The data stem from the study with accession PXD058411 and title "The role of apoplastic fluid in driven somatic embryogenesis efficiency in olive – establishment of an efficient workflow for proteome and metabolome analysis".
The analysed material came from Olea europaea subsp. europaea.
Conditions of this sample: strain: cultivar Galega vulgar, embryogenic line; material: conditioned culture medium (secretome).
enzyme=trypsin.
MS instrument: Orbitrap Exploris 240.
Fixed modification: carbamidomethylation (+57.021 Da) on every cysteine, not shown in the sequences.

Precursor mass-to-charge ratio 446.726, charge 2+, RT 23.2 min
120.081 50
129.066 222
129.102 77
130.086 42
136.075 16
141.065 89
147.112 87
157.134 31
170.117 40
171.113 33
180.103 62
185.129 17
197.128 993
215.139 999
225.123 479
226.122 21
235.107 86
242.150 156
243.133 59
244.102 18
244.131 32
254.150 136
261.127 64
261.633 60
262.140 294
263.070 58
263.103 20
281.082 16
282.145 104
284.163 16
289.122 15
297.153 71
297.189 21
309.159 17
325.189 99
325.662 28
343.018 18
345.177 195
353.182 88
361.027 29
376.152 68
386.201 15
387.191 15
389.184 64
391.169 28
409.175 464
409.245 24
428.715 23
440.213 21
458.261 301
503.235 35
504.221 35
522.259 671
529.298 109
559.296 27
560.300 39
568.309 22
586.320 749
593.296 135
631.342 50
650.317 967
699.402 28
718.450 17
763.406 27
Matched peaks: y1 (147.112), y2 (262.140), y3 (409.175), y4 (522.259), y4²⁺ (261.633), y5 (593.296), y5²⁺ (297.153), y6 (650.317), y6²⁺ (325.662), y7 (763.406), b2 (243.133), y1-H2O (129.102), y1-NH3 (130.086), y2-H2O (244.131), y3-CH4SO (345.177), y3-H2O (391.169), y4-CH4SO (458.261), y5-CH4SO (529.298), y6-CH4SO (586.320), y7-CH4SO (699.402), b2-H2O (225.123), b3-H2O (282.145), b4-H2O (353.182), a2 (215.139), GA internal (129.066), AL-CO internal (157.134), LG internal (171.113), AL internal (185.129), LGA internal (242.150), LM[Oxidation] internal (261.127), M[Oxidation]D internal (263.070), LM[Oxidation]D internal (376.152), GALM[Oxidation] internal (389.184)
Proposed sequence: ELGALM[Oxidation]DK (confident, 99%)
Monoisotopic mass: 891.4372 Da; Bond coverage: 7 of 7; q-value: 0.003; Neutral mass: 891.437 Da